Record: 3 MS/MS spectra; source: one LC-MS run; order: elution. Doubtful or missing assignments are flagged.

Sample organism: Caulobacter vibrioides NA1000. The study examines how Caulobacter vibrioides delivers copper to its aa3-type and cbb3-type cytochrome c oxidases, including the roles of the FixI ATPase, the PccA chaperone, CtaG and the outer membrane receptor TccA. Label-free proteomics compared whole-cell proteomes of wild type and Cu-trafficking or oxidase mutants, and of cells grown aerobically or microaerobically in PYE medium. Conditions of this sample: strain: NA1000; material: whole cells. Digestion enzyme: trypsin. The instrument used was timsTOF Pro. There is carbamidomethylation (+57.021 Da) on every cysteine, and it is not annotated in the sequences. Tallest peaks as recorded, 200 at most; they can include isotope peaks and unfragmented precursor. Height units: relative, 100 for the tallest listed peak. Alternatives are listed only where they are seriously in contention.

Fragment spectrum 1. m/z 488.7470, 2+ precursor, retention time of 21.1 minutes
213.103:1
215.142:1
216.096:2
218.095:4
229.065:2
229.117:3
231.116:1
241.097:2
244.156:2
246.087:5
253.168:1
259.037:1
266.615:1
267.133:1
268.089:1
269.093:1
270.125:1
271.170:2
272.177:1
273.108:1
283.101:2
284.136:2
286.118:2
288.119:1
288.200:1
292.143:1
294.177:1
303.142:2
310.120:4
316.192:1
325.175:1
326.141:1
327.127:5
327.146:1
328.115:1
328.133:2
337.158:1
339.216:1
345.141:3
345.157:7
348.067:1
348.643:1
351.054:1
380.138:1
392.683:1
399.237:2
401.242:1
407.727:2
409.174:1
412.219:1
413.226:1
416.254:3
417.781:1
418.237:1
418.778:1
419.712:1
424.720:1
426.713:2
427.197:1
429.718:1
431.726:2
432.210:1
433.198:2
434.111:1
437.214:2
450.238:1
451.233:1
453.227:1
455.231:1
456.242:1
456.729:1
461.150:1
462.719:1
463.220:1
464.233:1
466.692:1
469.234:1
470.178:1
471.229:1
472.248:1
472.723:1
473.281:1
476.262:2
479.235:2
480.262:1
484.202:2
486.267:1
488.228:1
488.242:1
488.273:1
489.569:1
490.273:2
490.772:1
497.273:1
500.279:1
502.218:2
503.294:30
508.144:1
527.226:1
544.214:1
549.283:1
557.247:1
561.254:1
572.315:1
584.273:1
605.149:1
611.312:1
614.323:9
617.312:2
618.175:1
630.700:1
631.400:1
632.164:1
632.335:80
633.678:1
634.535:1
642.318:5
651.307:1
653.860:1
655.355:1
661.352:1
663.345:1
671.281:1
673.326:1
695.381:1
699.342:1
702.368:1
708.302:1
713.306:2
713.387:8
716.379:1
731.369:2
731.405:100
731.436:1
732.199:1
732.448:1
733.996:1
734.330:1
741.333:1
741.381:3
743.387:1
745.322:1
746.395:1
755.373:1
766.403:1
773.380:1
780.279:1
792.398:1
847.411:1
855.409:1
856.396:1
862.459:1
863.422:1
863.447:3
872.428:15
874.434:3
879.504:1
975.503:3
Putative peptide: NMVESQIR (98%)
Mods: none
Matched intensity: 59%
Backbone bonds with an ion: 6 of 7
Order not fixed by the main ion series: I7-R8
Marked peaks: 216.096 is SQ internal, 218.095 is a2, 229.065 is b2-17, 229.117 is VE internal, 231.116 is MV internal, 246.087 is b2, 288.200 is y2, 327.127 is ESQ-18 internal, 328.133 is ESQ-18 internal iso1, 345.141 is ESQ internal, 345.157 is b3, 399.237 is y3-17, 416.254 is y3, 431.726 is y7^2+, 486.267 is y4-17, 503.294 is y4, 544.214 is b5-17, 614.323 is y5-18, 632.335 is y5, 671.281 is b6-18, 713.387 is y6-18, 731.405 is y6, 862.459 is y7

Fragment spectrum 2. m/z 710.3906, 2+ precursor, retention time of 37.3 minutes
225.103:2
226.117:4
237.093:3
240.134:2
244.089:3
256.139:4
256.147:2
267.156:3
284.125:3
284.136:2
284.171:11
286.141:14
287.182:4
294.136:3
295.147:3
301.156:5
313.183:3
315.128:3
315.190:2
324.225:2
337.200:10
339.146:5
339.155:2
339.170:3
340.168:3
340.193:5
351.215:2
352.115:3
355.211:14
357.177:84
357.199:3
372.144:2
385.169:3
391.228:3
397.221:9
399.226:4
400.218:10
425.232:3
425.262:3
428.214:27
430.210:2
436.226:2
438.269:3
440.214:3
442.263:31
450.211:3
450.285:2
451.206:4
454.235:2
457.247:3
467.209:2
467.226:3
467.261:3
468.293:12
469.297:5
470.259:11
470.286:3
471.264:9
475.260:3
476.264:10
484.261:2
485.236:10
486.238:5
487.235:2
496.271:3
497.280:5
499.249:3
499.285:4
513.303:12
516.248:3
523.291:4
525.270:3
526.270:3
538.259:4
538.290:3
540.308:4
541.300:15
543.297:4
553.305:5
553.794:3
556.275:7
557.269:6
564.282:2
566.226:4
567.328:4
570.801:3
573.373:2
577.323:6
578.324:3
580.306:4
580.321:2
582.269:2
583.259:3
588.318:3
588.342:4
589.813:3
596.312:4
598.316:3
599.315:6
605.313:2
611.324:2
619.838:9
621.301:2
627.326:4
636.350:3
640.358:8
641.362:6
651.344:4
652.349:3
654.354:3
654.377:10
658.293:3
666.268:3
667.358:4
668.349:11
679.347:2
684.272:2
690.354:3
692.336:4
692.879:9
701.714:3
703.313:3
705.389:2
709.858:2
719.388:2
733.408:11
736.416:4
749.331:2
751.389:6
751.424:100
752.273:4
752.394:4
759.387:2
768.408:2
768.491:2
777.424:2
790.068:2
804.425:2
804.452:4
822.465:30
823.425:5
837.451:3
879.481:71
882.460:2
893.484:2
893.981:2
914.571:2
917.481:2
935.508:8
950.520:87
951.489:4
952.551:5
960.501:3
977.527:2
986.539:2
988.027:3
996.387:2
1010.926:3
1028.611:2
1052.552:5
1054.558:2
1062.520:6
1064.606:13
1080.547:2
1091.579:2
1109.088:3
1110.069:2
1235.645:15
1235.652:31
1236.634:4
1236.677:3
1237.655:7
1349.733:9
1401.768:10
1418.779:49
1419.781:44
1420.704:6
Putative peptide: AIGDIAGAPWLAHK (99%)
Mods: none
Matched intensity: 50%
Backbone bonds with an ion: 11 of 13
Order not fixed by the main ion series: A1-I2, H13-K14
Marked peaks: 226.117 is GAP internal, 284.171 is y2, 286.141 is IGD internal, 337.200 is y3-18, 339.170 is b4-18, 355.211 is y3, 357.177 is b4, 397.221 is PWL internal, 399.226 is IGDI internal, 442.263 is a5, 450.285 is y4-18, 468.293 is y4, 469.297 is y4 iso1, 470.259 is b5, 513.303 is a6, 523.291 is b6-18, 541.300 is b6, 580.306 is b7-18, 589.813 is y11^2+, 598.316 is b7, 651.344 is b8-18, 652.349 is b8-18 iso1, 654.377 is y5, 751.424 is y6, 822.465 is y7, 879.481 is y8, 950.520 is y9, 1235.652 is y12, 1419.781 is prec

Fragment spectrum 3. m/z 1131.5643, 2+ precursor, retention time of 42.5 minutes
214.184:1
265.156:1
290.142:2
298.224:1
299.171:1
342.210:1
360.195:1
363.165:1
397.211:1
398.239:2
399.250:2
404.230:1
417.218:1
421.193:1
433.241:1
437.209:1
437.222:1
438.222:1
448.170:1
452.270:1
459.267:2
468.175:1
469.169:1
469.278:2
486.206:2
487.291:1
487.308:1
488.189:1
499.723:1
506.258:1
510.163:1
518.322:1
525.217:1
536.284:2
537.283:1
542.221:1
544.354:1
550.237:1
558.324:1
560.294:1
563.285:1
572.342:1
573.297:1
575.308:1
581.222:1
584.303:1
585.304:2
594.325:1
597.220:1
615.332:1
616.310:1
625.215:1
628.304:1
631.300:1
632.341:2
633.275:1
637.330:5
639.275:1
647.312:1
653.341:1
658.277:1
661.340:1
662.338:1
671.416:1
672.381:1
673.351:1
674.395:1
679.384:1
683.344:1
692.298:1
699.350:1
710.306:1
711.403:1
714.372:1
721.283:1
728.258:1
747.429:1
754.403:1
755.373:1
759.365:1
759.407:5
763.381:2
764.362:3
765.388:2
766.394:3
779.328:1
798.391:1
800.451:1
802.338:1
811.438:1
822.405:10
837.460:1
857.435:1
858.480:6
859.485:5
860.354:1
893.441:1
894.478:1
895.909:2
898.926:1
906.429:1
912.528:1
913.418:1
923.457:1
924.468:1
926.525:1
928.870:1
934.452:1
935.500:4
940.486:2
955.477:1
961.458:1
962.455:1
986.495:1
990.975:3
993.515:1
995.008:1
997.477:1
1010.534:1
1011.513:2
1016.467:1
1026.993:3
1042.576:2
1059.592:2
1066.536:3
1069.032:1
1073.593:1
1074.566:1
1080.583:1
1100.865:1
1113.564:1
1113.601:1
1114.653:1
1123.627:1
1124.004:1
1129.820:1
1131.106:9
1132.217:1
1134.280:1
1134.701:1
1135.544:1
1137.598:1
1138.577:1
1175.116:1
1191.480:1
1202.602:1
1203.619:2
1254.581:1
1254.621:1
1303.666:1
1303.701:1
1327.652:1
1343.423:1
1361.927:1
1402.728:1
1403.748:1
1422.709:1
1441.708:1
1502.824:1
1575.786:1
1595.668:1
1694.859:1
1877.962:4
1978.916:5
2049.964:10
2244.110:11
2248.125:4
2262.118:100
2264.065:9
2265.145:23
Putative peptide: VIAGGAN(deam)NQLADAMIGQTVFDR (40%) or VIAGGANN(deam)QLADAMIGQTVFDR (40%) or VIAGGANNQ(deam)LADAMIGQTVFDR (15%)
Positional isomers that this scan does not fully resolve.
Marked peaks (best match): 290.142 is y2, 398.239 is b5, 437.209 is y3, 469.278 is b6, 536.284 is y4, 537.283 is y4 iso1, 584.303 is b7, 637.330 is y5, 765.388 is y6, 822.405 is y7, 935.500 is y8, 961.458 is y18^2+, 993.515 is b11-17, 1010.534 is b11, 1016.467 is y20-18^2+, 1066.536 is y9, 1327.652 is b14, 1422.709 is b15-18, 1978.916 is y19, 2049.964 is y20, 2262.118 is prec